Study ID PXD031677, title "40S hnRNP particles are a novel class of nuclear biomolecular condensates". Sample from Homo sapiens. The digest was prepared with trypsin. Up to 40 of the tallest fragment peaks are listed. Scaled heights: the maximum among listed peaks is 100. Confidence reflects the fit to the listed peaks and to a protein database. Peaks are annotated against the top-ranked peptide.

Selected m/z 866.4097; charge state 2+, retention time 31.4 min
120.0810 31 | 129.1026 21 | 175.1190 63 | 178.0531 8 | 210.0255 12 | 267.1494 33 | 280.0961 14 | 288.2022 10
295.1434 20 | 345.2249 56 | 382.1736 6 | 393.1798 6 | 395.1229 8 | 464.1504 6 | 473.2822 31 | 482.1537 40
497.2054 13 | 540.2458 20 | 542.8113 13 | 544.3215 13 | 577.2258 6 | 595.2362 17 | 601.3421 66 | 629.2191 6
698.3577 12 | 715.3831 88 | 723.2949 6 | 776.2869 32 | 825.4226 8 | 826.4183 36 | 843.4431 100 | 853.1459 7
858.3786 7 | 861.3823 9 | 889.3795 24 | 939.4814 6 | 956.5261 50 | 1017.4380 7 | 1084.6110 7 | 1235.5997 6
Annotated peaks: y1 +R 175.1190, y2 +I 288.2022, y3 +G 345.2249, y4 +Q 473.2822, y5 +A 544.3215, y6 +G 601.3421, y7 +N 715.3831, y8 +Q 843.4431, y9 +I 956.5261, y10 +K 1084.6110, y10(2+) 542.8113, y11 +C[+47.9847] 1235.5997, b2 +FF 295.1434, b3 +S 382.1736, b4 +D 497.2054, b6 +C[+47.9847]K 776.2869, b7 +I 889.3795, b8 +Q 1017.4380, y7-NH3 698.3577, y8-NH3 826.4183, a2 267.1494, a7 861.3823, C[+47.9847]K internal 280.0961, C[+47.9847]KI internal 393.1798, DC[+47.9847]K internal 395.1229, SDC[+47.9847]K internal 482.1537, F immonium 120.0810
Proposed peptides:
* FFSDC[+47.9847]KIQNGAQGIR | probable, 90%
Mods: trioxidation on C5; Chemical formula: C73H114N22O25S; Calculated monoisotopic mass: 1730.8046 Da; Share of listed intensity explained: 86%; Bonds covered: 13 of 14; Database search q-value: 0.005; Source protein: Heterogeneous nuclear ribonucleoprotein H (HNRNPH1, P31943); Position in protein: 30-44; Order not fixed by the main ion series: none